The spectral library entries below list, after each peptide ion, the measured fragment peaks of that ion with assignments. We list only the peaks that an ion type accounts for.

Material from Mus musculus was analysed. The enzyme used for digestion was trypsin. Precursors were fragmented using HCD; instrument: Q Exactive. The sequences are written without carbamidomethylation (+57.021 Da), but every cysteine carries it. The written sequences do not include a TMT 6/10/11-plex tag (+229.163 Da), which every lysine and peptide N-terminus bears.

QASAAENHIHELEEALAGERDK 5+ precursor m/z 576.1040
102.0554 63 [imm E]; 110.0717 100 [imm H]; 230.1702 82 [cleaved tag]; 324.2051 12 [y3++]; 330.2337 15 [a1]
358.2286 66 [b1]; 376.2756 48 [y1]; 380.1922 12 [internal-IHE]; 417.2371 21 [y5++]; 429.2663 35 [b2]
452.7563 48 [y6++]; 487.2716 94 [y11+++]; 491.3028 13 [y2]; 498.2878 21 [b3-H2O]; 509.2988 30 [y7++]
516.2993 31 [b3]; 519.7626 34 [b8++]; 544.8174 31 [y8++]; 587.3352 32 [b4]; 609.3376 28 [y9++]
644.8331 20 [b10++]; 658.3719 19 [b5]; 673.8588 27 [y10++]; 709.3538 16 [b11++]; 709.8555 17 [b11++ iso1]
787.4113 13 [b6]; 863.4522 13 [y13++]; 901.4594 20 [b7]
Assignment confidence: 99%

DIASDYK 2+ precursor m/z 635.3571
136.0758 7 [imm Y]; 230.1701 100 [cleaved tag]; 345.1969 89 [b1]; 376.2755 31 [y1]; 430.2863 19 [a2]
458.2808 28 [b2]; 529.3177 18 [b3]; 539.3390 81 [y2]; 616.3505 6 [b4]; 654.3642 6 [y3]
713.3673 4 [b5-H2O]; 731.3765 50 [b5]; 741.3972 12 [y4]; 812.4326 13 [y5]; 894.4391 4 [b6]
925.5201 11 [y6]
Assignment confidence: 99%

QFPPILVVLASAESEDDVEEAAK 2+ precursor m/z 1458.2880
120.0811 3 [imm F]; 183.1494 10 [internal-PI-CO]; 195.1127 2 [internal-PP]; 211.1445 6 [internal-PI]; 230.1703 58 [cleaved tag]
308.1974 17 [internal-PPI]; 324.2277 3 [internal-PIL]; 330.2342 41 [a1]; 358.2288 100 [b1]; 376.2751 20 [y1]
421.2808 21 [internal-PPIL]; 447.3138 15 [y2]; 477.3024 27 [a2]; 505.2974 51 [b2]; 518.3507 11 [y3]
520.3494 13 [internal-PPILV]; 585.3212 2 [b3-NH3]; 602.3502 3 [b3]; 619.4163 7 [internal-PPILVV]; 647.3929 10 [y4]
776.4366 2 [y5]; 784.4904 5 [a5]; 812.4895 14 [b5]; 875.5045 8 [y6]; 897.5759 2 [a6]
925.5706 7 [b6]; 1024.6355 7 [b7]; 1105.5548 3 [y8]; 1123.7037 2 [b8]
Assignment confidence: 99%

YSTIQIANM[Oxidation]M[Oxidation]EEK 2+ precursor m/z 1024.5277
230.1703 100 [cleaved tag]; 365.2380 20 [a1]; 376.2755 46 [y1]; 393.2336 30 [b1]; 452.2713 3 [a2]
480.2668 23 [b2]; 487.3094 4 [y2-H2O]; 505.3189 17 [y2]; 553.3180 11 [a3]; 563.3008 5 [b3-H2O]
581.3120 34 [b3]; 634.3620 6 [y3]; 666.4016 6 [a4]; 676.3821 4 [b4-H2O]; 694.3954 28 [b4]
717.3936 6 [y4-CH4SO]; 822.4561 48 [b5]; 907.5427 5 [a6]; 935.5384 16 [b6]; 992.5308 6 [precursor-CH4SO++]
1006.5685 6 [b7]
Assignment confidence: 99%